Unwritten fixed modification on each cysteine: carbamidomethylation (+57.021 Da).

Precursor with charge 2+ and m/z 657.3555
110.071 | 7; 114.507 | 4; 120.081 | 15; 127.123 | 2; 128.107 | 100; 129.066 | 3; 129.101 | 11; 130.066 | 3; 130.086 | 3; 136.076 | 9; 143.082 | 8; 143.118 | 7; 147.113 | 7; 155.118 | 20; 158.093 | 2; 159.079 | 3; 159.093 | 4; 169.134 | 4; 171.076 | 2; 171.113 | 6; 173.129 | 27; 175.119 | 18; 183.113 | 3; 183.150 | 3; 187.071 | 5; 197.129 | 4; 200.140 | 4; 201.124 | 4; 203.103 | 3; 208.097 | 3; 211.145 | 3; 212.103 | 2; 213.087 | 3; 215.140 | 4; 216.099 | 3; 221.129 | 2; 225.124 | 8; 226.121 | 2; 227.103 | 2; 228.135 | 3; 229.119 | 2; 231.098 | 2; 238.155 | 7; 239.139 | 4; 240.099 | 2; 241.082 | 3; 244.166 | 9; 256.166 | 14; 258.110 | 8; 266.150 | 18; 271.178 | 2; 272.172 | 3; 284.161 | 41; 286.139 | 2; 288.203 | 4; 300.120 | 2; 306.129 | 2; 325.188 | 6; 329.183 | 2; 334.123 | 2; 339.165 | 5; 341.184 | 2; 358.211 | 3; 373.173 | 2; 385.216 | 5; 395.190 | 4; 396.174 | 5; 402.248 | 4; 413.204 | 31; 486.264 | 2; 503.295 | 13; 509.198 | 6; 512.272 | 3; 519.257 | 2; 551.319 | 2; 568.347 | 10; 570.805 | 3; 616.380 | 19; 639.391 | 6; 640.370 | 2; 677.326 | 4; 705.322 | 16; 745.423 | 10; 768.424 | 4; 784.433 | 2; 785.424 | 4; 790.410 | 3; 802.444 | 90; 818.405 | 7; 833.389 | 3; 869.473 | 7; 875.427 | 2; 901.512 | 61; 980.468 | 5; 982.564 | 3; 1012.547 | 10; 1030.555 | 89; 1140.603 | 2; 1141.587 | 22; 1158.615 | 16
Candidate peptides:
#1 [Acetyl]-IQEVGEITNLR | medium, 80%
Matched peaks:
m/z 128.107: a1
m/z 158.093: y1-NH3
m/z 159.079: internal GE-CO
m/z 175.119: y1
m/z 187.071: internal GE
m/z 197.129: internal IT-H2O
m/z 200.140: internal NL-CO
m/z 201.124: internal EV-CO
m/z 215.140: internal IT
m/z 216.099: internal TN
m/z 228.135: internal NL
m/z 229.119: internal EV
m/z 240.099: internal QE-H2O
m/z 256.166: a2
m/z 258.110: internal QE
m/z 266.150: b2-H2O
m/z 271.178: y2-NH3
m/z 284.161: b2
m/z 286.139: internal EVG
m/z 288.203: y2
m/z 329.183: internal ITN
m/z 385.216: y3-NH3
m/z 395.190: b3-H2O
m/z 396.174: b3-NH3
m/z 402.248: y3
m/z 413.204: b3
m/z 486.264: y4-NH3
m/z 503.295: y4
m/z 512.272: b4
m/z 570.805: y10-H2O(2+)
m/z 616.380: y5
m/z 745.423: y6
m/z 784.433: y7-H2O
m/z 785.424: y7-NH3
m/z 802.444: y7
m/z 901.512: y8
m/z 1012.547: y9-H2O
m/z 1030.555: y9
m/z 1140.603: y10-H2O
m/z 1141.587: y10-NH3
m/z 1158.615: y10

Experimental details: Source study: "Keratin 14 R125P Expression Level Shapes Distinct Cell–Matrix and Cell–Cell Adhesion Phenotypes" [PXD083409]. The sample material stems from Homo sapiens. Experimental condition: material: integrin adhesion complexes from keratinocytes; time: 72 h culture; extract: DTBP-crosslinked integrin adhesion complex isolation, in-gel trypsin digestion. The peptides result from digestion with trypsin. Source instrument: Q Exactive HF.